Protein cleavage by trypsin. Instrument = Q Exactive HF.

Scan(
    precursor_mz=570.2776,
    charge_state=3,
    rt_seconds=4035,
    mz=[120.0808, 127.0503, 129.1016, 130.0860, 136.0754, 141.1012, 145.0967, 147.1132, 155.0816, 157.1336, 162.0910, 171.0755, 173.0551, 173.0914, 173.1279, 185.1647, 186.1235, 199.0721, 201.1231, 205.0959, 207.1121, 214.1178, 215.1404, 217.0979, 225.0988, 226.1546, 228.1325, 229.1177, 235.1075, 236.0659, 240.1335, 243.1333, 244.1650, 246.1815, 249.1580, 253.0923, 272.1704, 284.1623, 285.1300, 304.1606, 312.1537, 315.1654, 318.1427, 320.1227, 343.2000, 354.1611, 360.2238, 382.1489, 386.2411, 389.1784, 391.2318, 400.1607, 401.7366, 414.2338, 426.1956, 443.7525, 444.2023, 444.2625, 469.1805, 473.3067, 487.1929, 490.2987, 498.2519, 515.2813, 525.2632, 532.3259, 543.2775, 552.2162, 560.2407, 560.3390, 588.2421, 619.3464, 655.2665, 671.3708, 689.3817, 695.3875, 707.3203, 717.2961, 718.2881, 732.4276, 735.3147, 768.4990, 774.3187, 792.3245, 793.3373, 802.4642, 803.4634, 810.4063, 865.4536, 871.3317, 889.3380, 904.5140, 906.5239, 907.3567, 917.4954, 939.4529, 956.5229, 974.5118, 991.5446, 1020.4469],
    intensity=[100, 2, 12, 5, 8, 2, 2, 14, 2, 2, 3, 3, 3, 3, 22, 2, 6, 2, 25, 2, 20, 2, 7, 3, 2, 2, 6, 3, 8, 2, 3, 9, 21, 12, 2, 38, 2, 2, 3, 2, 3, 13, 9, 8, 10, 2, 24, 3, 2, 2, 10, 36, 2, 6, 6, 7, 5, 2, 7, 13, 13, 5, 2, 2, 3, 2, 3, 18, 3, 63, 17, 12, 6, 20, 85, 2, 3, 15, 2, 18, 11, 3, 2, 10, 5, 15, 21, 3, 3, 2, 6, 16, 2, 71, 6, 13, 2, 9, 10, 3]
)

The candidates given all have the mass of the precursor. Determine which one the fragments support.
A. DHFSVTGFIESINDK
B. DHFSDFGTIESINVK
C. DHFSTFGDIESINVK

Answer C: DHFSTFGDIESINVK. Matched b and y ion counts: 5 for A, 14 for B and 19 for C.

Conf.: very strong, 99%
Marked peaks:
120.0808 imm. F
127.0503 b2^2+
129.1016 y1-H2O
130.0860 y1-NH3
147.1132 y1
173.0551 internal-GD
173.1279 internal-SI-CO
186.1235 internal-NV-CO
201.1231 internal-SI
205.0959 internal-FG
214.1178 internal-NV
215.1404 internal-IE-CO
225.0988 a2
228.1325 internal-IN
229.1177 internal-DI
243.1333 internal-IE
246.1815 y2
253.0923 b2
315.1654 internal-SIN
320.1227 internal-FGD
343.2000 y3-NH3
360.2238 y3
382.1489 b3-H2O
400.1607 b3
401.7366 y7^2+
414.2338 internal-SINV
469.1805 b4-H2O
473.3067 y4
487.1929 b4
560.3390 y5
588.2421 b5
671.3708 y6-H2O
689.3817 y6
717.2961 b6-H2O
735.3147 b6
774.3187 b7-H2O
792.3245 b7
802.4642 y7
889.3380 b8-H2O
907.3567 b8
917.4954 y8
974.5118 y9
1020.4469 b9
Likely interfering peptide: FSTALEVFPK (2+), giving b2 235.1075, y2 244.1650, y3 391.2318, y4 490.2987, y5 619.3464, y6 732.4276, y7 803.4634, y8 904.5140, y9 991.5446